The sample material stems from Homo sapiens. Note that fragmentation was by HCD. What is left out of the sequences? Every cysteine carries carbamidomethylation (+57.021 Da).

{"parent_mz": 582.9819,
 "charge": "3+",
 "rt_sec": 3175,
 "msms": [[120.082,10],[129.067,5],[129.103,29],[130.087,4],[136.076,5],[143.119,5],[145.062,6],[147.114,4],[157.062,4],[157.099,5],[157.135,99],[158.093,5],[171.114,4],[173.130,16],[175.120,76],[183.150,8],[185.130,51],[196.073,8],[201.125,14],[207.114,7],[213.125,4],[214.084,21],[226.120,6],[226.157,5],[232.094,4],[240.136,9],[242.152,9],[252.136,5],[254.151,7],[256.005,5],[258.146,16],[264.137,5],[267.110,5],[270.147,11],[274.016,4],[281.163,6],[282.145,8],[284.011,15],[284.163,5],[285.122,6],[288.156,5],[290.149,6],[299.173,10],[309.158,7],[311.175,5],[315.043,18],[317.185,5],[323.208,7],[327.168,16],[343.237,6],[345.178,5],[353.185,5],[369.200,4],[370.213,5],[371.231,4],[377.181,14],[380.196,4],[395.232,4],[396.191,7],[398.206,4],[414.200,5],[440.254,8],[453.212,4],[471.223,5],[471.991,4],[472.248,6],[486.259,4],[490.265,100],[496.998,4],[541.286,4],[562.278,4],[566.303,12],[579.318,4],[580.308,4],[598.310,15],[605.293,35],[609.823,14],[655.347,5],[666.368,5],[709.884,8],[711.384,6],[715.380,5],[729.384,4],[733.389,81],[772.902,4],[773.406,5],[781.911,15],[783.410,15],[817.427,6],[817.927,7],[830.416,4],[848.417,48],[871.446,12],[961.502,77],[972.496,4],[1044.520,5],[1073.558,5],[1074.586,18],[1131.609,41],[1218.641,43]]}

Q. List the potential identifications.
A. LAGSSLSGILDKDLSDR, near certain

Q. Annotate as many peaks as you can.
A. y1 (175.120) | y2 (290.149) | y3 (377.181) | y4 (490.265) | y5 (605.293) | y6 (733.389) | y7 (848.417) | y8 (961.502) | y9 (1074.586) | y10 (1131.609) | y10 2+ (566.303) | y11 (1218.641) | y11 2+ (609.823) | y12 2+ (666.368) | y13 2+ (709.884) | y15 2+ (781.911) | y16 2+ (817.427) | b2 (185.130) | b3 (242.152) | y1-NH3 (158.093) | y6-H2O (715.380) | y15-H2O 2+ (772.902) | b4-H2O (311.175) | b5-H2O (398.206) | b8-H2O (655.347) | a2 (157.135) | internal AG (129.067) | internal GI-CO (143.119) | internal GS (145.062) | internal GI (171.114) | internal SL-CO (173.130) | internal SL (201.125) | internal GSS-H2O (214.084) | internal GSS (232.094) | internal LSG-H2O (240.136) | internal LSG (258.146) | internal SSL-H2O (270.147) | internal SSL (288.156) | internal GSSL (345.178) | internal LSGI (371.231) | y15-H2O 2+ isotope (773.406) | y16 2+ isotope (817.927)

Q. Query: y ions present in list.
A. y1, y2, y3, y4, y5, y6, y7, y8, y9, y10, y11, y12, y13, y15 and y16.

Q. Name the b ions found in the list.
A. b2 and b3.